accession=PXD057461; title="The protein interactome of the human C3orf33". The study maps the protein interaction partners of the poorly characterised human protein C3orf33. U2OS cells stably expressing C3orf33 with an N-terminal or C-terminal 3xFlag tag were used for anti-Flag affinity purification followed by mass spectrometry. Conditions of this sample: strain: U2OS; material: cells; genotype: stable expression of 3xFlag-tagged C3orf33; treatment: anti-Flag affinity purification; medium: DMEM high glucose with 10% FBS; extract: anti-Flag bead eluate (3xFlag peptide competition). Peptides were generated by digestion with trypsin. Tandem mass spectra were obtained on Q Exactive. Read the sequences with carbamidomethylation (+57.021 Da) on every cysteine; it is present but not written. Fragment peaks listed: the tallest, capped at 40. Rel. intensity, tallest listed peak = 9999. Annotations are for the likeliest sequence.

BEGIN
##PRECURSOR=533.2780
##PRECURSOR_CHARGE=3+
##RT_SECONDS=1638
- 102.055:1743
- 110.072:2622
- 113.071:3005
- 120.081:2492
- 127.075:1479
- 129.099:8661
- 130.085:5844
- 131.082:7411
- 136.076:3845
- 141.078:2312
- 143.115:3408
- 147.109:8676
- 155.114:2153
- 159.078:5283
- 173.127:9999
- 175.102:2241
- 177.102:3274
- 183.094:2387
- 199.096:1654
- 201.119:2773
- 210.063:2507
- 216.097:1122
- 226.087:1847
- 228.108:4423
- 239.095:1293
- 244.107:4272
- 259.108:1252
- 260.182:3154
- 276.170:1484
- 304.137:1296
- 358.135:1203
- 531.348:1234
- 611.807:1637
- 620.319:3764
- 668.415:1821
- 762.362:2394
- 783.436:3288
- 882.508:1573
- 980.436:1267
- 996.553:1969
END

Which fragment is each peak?
131.082 a2, 130.085 y1-17, 159.078 b2, 620.319 y11^2+, 783.436 y7, 110.072 imm. H, 996.553 y9, 668.415 y6, 102.055 imm. E, 611.807 y11-17^2+, 882.508 y8, 531.348 y5, 358.135 int(NEN)

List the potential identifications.
ASSLNENVDHSALLK, almost certain

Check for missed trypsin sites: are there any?
No missed sites.

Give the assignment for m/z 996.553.
That peak, m/z 996.553, is y9: the last 9 residues (NVDHSALLK), charge 1+.

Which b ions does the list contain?
b2.

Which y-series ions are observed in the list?
y5, y6, y7, y8, y9 and y11.